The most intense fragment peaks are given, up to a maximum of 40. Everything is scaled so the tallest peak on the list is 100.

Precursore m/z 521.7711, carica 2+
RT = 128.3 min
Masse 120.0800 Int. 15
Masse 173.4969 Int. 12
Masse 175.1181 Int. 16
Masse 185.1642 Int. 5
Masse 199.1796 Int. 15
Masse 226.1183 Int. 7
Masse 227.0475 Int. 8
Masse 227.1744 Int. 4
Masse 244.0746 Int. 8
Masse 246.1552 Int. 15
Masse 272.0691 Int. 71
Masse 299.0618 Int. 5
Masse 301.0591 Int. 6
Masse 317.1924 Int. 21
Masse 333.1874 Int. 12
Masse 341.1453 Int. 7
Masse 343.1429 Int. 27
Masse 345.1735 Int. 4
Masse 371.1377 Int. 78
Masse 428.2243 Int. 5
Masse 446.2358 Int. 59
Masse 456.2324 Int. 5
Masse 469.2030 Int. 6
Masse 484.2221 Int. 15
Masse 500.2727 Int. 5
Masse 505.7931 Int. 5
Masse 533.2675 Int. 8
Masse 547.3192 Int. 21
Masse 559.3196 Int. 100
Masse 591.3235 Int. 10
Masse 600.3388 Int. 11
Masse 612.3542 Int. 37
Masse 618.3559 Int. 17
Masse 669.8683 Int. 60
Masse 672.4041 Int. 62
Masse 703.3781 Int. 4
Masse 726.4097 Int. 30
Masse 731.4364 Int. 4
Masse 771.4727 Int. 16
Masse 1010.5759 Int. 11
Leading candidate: C[Carbamidomethyl]Q[Ammonia-loss]VLLEAAR
Conf.: fairly confident
Other possibilities: n/a
Mods: carbamidomethylation on C1 and ammonia loss on Q2
Elemental formula: C44H75N13O14S
Bond coverage: 7 of 8
Protein: 4-trimethylaminobutyraldehyde dehydrogenase (Aldh9a1, Q9JLJ2)
Location: 74-82
Species: Mus musculus
Ion assignments:
Masse 120.0800 Int. 15 = ?
Masse 173.4969 Int. 12 = ?
Masse 175.1181 Int. 16 = y(1)+
Masse 185.1642 Int. 5 = ?
Masse 199.1796 Int. 15 = internal-LL-CO
Masse 226.1183 Int. 7 = ?
Masse 227.0475 Int. 8 = ?
Masse 227.1744 Int. 4 = internal-LL
Masse 244.0746 Int. 8 = a(2)+
Masse 246.1552 Int. 15 = y(2)+
Masse 272.0691 Int. 71 = b(2)+
Masse 299.0618 Int. 5 = ?
Masse 301.0591 Int. 6 = ?
Masse 317.1924 Int. 21 = y(3)+
Masse 333.1874 Int. 12 = ?
Masse 341.1453 Int. 7 = ?
Masse 343.1429 Int. 27 = a(3)+
Masse 345.1735 Int. 4 = ?
Masse 371.1377 Int. 78 = b(3)+
Masse 428.2243 Int. 5 = y(4)-H2O+
Masse 446.2358 Int. 59 = y(4)+
Masse 456.2324 Int. 5 = ?
Masse 469.2030 Int. 6 = ?
Masse 484.2221 Int. 15 = b(4)+
Masse 500.2727 Int. 5 = ?
Masse 505.7931 Int. 5 = ?
Masse 533.2675 Int. 8 = ?
Masse 547.3192 Int. 21 = ?
Masse 559.3196 Int. 100 = y(5)+
Masse 591.3235 Int. 10 = ?
Masse 600.3388 Int. 11 = ?
Masse 612.3542 Int. 37 = ?
Masse 618.3559 Int. 17 = ?
Masse 669.8683 Int. 60 = ?
Masse 672.4041 Int. 62 = y(6)+
Masse 703.3781 Int. 4 = ?
Masse 726.4097 Int. 30 = ?
Masse 731.4364 Int. 4 = ?
Masse 771.4727 Int. 16 = y(7)+
Masse 1010.5759 Int. 11 = ?

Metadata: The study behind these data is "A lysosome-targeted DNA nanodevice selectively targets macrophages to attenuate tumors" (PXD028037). Sample origin: Mus musculus. Cleaved with trypsin. Acquisition: HCD on Orbitrap Fusion Lumos.